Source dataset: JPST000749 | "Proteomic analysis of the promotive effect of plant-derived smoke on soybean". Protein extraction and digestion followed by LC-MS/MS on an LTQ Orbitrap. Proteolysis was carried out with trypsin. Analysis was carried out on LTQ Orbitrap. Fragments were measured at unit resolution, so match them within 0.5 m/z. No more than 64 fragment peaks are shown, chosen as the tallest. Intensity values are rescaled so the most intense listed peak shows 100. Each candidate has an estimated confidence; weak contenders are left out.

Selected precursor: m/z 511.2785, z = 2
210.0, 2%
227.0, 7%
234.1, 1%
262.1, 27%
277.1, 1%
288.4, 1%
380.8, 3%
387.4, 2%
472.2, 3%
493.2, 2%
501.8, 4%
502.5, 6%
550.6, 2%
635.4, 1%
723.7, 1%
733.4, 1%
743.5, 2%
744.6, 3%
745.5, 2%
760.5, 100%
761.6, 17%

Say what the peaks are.
760.5 (y6); 380.8 (y6²⁺); 262.1 (b2); 472.2 (b4); 635.4 (b5); 502.5 (precursor-H2O²⁺); 761.6 (y6 iso1)

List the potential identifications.
TC(+57.02)PLYVIR (99%)

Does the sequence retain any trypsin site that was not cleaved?
Missed cleavages: none.

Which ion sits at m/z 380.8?
The ion observed at m/z 380.8 is y6²⁺. It represents the last 6 residues (PLYVIR), charge 2+.

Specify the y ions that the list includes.
y6.

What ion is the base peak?
m/z 760.5 is due to y6, that is, the last 6 residues (PLYVIR), charge 1+.